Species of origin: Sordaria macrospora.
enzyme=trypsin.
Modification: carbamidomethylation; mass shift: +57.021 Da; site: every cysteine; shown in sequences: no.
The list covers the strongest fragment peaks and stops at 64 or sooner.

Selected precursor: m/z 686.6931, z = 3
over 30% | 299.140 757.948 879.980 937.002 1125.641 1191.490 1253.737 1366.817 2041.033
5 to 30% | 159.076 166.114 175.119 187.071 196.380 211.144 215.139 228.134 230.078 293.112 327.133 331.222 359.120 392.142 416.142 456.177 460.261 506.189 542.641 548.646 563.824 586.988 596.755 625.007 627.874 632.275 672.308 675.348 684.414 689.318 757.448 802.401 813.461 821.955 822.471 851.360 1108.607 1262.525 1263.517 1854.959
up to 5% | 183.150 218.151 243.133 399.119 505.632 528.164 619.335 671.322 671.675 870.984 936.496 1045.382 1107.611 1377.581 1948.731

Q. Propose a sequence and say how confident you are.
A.
  GENDEFLKPIIIGGDERR, high, 99%

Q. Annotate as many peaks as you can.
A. a2 159.076 | y2 2+ 166.114 | y1 175.119 | internal PI-CO 183.150 | b2 187.071 | internal PI 211.144 | internal IGG 228.134 | internal ND 230.078 | y2 331.222 | internal END 359.120 | internal DEF 392.142 | b4-NH3 399.119 | b4 416.142 | y3 460.261 | internal NDEF 506.189 | b5-NH3 528.164 | y6-H2O 671.322 | y6-NH3 672.308 | y13 2+ 757.448 | y7 802.401 | y14-NH3 2+ 813.461 | y14 2+ 821.955 | y15-NH3 2+ 870.984 | y16 2+ 936.496 | y10-H2O 1107.611 | y10-NH3 1108.607 | y10 1125.641 | y11 1253.737 | y12 1366.817 | y16-NH3 1854.959

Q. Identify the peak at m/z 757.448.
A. That peak, m/z 757.448, is y13 2+: the last 13 residues (FLKPIIIGGDERR), charge 2+.

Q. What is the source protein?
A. 2,3-bisphosphoglycerate-independent phosphoglycerate mutase (SMACR_03693, A0A8S9A4J1), residues 232 to 249; the same sequence is also encoded elsewhere (other genes: 1).

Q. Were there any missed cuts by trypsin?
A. The chain stayed uncut after R17, which makes 1.